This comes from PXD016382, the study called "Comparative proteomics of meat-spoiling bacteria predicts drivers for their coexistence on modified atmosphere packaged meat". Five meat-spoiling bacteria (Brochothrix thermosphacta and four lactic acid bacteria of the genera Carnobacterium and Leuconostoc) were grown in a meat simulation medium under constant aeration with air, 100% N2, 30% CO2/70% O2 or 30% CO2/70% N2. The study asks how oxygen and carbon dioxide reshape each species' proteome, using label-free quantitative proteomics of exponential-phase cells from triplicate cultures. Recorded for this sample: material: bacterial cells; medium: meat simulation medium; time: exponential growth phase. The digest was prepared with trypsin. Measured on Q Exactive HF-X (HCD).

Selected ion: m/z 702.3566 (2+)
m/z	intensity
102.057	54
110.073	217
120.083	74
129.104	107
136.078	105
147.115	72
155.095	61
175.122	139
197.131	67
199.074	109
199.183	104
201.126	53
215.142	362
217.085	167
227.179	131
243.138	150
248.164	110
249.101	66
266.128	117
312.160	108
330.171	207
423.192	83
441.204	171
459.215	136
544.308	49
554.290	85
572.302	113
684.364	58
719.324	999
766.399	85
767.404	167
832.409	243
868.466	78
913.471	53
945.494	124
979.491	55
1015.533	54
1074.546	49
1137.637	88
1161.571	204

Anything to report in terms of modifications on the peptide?
None.

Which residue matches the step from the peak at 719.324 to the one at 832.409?
The residue mass of leucine or isoleucine (L/I) is 113.084, which matches the gap of 113.085.

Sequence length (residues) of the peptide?
Residue count: 12.

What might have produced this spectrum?
EISELIPNMSDR
How sure: 99%

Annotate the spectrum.
175.12 y1
719.32 y6
832.41 y7
945.49 y8
1074.55 y9
1161.57 y10
243.14 b2
330.17 b3
459.22 b4
572.30 b5
312.16 b3-H2O
441.20 b4-H2O
554.29 b5-H2O
102.06 a1
215.14 a2
544.31 a5
199.07 int SE-H2O
199.18 int LI-CO
201.13 int IS
217.09 int SE
227.18 int LI

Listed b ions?
b2, b3, b4 and b5.

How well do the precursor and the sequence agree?
The computed m/z is 702.3454; the error is therefore +16.0 ppm.